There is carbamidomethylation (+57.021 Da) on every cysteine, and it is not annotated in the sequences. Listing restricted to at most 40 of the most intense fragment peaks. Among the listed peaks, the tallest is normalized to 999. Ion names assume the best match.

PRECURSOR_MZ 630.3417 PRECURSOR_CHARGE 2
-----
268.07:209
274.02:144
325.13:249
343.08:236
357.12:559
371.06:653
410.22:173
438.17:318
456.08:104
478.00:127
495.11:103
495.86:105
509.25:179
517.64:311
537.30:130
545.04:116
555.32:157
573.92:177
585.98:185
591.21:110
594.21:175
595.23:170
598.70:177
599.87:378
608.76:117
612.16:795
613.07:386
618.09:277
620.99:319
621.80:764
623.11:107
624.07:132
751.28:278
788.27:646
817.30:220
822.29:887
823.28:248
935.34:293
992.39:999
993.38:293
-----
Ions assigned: y4 (495.11), y5 (623.11), y6 (751.28), y7 (822.29), y8 (935.34), y9 (992.39), b2 (268.07), b3 (325.13), b4 (438.17), b5 (509.25), a4 (410.22), p-H2O^2 (620.99), y7 M+1 (823.28), y9 M+1 (993.38)
Best match: (+26)-LQGIAQQNSFK - moderate, 75%; or another sequence or form - very weak, 25%
Observed mass: 1258.669 Da

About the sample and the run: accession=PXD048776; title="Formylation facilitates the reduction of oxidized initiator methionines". The sample under study is from Escherichia coli. Sample conditions: method: C18 nanoLC, Orbitrap Fusion Lumos, positive mode, DDA CID. The digesting enzyme was trypsin. The experiment used CID for fragmentation. Low-resolution MS/MS; allow 0.5 m/z on fragment masses.